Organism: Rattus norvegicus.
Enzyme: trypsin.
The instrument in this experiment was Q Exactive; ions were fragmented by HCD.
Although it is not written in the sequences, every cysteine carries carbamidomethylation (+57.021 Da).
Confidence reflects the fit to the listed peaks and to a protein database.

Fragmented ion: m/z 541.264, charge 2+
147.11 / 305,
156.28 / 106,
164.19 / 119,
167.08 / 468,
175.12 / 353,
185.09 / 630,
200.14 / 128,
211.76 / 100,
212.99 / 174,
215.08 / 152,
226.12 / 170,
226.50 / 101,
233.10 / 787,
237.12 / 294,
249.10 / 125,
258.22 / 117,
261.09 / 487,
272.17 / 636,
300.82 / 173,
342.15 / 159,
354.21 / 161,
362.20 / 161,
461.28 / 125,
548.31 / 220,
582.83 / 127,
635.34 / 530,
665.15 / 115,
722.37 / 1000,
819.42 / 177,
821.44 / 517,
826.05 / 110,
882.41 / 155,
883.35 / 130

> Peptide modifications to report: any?
No, there is none to report.

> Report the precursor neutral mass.
By the relation M = (m/z − 1.00728) × 2, M is 1080.513 Da.

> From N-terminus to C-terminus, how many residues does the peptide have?
Number of residues: 11.

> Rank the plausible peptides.
EMVSSSVSGAK, 0.99

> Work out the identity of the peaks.
147.11 -> y1, 362.20 -> y4, 461.28 -> y5, 548.31 -> y6, 635.34 -> y7, 722.37 -> y8, 821.44 -> y9, 261.09 -> b2, 200.14 -> y2-H2O, 342.15 -> b3-H2O, 233.10 -> a2

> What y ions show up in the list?
y1, y4, y5, y6, y7, y8 and y9.

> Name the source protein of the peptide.
Perilipin (Plin3, A0A8I6A147), residues 140 to 150.

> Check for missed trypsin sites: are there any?
There are none.